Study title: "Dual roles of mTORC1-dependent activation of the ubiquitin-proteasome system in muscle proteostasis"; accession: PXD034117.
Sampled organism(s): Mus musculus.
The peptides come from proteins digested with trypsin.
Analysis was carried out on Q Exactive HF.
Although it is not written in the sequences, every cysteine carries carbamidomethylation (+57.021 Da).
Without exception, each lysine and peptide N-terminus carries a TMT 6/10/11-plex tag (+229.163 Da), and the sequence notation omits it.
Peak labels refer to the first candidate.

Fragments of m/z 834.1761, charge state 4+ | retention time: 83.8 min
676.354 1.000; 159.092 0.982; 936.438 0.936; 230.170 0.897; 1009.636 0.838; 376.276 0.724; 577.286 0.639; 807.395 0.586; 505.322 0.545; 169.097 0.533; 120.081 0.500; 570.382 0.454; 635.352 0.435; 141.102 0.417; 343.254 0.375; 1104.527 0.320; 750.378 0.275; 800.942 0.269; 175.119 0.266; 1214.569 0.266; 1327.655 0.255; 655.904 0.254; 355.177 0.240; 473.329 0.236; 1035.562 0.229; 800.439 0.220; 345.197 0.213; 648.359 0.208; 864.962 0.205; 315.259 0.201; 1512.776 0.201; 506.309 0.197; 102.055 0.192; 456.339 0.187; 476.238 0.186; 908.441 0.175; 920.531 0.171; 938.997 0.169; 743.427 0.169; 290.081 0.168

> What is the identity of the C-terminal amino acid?
K, that is, lysine.

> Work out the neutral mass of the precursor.
The calculation (m/z − 1.00728) × 4 returns 3332.675 Da.

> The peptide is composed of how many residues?
Residues: 25.

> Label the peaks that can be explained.
376.276 = y1 +K, 473.329 = y2 +P, 570.382 = y3 +P, 1009.636 = y7, 505.322 = y7^2, 655.904 = y10^2 +TSI, 800.439 = y12^2 +CE, 864.962 = y13^2 +E, 345.197 = b1 +D, 476.238 = b2 +M, 577.286 = b3 +T, 676.354 = b4 +V, 807.395 = b5 +M, 936.438 = b6 +E, 1104.527 = b8 +PA, 648.359 = a4, 908.441 = a6, 141.102 = int. PA-28, 169.097 = int. PA, 290.081 = int. EC, 355.177 = int. PAW, 102.055 = imm(E), 120.081 = imm(F), 159.092 = imm(W), 230.170 = tag ion, 800.942 = y12^2 iso1

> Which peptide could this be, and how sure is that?
DMTVMEPAPAWFECETSIPSVRPPK
Reliability: near certain

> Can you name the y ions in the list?
y1, y2, y3, y7, y10, y12 and y13.

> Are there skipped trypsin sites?
None were missed.